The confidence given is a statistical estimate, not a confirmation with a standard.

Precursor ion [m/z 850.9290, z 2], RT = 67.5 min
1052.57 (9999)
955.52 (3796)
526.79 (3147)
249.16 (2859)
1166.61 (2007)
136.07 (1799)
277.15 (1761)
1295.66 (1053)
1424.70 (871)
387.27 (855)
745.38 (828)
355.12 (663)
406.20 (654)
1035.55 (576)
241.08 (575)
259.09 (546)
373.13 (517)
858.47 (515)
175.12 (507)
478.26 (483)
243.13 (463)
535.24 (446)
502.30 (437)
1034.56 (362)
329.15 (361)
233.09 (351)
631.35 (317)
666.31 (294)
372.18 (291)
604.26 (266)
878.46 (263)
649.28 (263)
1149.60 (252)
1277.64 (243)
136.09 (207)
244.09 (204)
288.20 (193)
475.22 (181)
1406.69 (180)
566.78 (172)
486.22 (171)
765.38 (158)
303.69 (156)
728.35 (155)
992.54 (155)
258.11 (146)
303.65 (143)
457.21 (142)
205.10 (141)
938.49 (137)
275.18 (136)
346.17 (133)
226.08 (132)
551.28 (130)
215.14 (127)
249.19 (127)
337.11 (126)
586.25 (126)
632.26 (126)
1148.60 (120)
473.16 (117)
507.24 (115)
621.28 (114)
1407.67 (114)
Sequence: YLEENPPLNEDVIR (very strong)
Molecular formula: C75H117N19O26
Cleavages seen: 10 of 13
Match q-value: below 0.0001
Source protein: UPF0154 protein SMU_1719c (SMU_1719c, Q8DSQ4)
Observed mass: 1699.843 Da
Order not shown by the fragments: Y1-L2, N9-E10, I13-R14
Explained peaks:
ion	m/z
internal EE-H2O	241.08
internal LE	243.13
internal EN	244.09
a2	249.16
internal EE	259.09
b2	277.15
y2	288.20
internal EEN-H2O	355.12
internal LEE	372.18
internal EEN	373.13
y3	387.27
b3	406.20
y8++	478.26
internal LEEN	486.22
y4	502.30
a4	507.24
y9++	526.79
b4	535.24
internal PPLNE	551.28
a5	621.28
b5-NH3	632.26
b5	649.28
internal PPLNED	666.31
y6-NH3	728.35
y6	745.38
y7	858.47
y8-NH3	938.49
y8	955.52
y9-H2O	1034.56
y9-NH3	1035.55
y9	1052.57
y10-H2O	1148.60
y10-NH3	1149.60
y10	1166.61
y11-H2O	1277.64
y11	1295.66
y12-H2O	1406.69
y12-NH3	1407.67
y12	1424.70

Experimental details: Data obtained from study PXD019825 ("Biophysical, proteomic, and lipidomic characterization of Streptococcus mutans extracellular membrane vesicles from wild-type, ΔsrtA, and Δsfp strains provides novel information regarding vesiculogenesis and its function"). The sample is from Streptococcus mutans serotype C. The sample: material: cytoplasmic membrane; medium: Terleckyj defined medium; genotype: wild type. Peptides were produced with trypsin as the protease. Spectra were acquired on Q Exactive HF.